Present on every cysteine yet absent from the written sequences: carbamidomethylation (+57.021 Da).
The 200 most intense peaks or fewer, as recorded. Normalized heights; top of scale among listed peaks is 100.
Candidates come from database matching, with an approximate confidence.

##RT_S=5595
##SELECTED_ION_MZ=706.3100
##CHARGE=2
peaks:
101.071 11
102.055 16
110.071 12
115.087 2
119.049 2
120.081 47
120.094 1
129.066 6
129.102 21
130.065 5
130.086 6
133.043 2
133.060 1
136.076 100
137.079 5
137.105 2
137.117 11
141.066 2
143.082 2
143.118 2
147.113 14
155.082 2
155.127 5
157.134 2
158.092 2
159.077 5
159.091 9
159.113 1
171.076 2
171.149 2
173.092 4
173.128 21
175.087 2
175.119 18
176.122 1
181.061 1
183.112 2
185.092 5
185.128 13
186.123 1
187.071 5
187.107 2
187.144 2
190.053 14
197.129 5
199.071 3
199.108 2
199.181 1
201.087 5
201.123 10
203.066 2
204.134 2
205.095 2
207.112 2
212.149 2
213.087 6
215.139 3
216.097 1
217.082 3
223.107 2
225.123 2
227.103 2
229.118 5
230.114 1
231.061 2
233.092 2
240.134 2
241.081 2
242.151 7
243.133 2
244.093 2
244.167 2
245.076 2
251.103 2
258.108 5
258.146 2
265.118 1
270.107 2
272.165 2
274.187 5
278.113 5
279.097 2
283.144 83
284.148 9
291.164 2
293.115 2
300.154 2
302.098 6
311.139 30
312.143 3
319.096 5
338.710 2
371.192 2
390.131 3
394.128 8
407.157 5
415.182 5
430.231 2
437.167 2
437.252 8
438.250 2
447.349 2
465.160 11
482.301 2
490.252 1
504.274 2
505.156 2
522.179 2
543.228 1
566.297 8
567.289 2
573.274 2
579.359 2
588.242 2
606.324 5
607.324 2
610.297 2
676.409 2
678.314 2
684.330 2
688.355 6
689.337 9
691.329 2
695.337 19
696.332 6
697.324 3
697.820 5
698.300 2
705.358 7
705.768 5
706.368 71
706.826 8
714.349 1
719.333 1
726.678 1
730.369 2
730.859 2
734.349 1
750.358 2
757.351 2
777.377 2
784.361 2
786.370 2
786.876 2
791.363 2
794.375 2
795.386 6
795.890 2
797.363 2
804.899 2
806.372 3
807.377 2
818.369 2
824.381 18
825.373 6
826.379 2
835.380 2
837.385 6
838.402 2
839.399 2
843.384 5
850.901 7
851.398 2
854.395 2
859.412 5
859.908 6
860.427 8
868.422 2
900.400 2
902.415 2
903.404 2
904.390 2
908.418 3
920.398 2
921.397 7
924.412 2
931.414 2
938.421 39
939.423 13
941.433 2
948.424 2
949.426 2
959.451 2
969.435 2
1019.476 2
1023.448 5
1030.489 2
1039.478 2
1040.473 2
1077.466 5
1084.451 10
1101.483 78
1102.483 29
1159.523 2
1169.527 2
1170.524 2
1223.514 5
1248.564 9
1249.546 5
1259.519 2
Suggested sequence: YFYNQ(+0.98)EEYVR, 99%
Mods: deamidation on Q5
Formula: C66H86N14O21
Calculated mass: 1410.6092 Da
Share of listed intensity explained: 47%
Order not shown by the fragments: none
Fragment assignments:
y1 175.12
y2 274.19
y3 437.25
y4 566.30
y5 695.34
y6 824.38
y7 938.42
y8 1101.48
y9 1248.56
b2 311.14
b4 588.24
y1-NH3 158.09
y5-NH3 678.31
y6-H2O 806.37
y7-H2O 920.40
y7-NH3 921.40
y8-NH3 1084.45
a2 283.14
NQ(+0.98)-CO internal 216.10
NQ(+0.98) internal 244.09
EY-CO internal 265.12
YN internal 278.11
EY internal 293.12
YNQ(+0.98) internal 407.16
immonium E 102.06
immonium F 120.08
immonium Y 136.08
immonium Y isotope 137.08
y1 isotope 176.12
a2 isotope 284.15
b2 isotope 312.14
y6-H2O isotope 807.38
y7 isotope 939.42
y8 isotope 1102.48

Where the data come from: Organism: Homo sapiens. How were the ions fragmented? By HCD.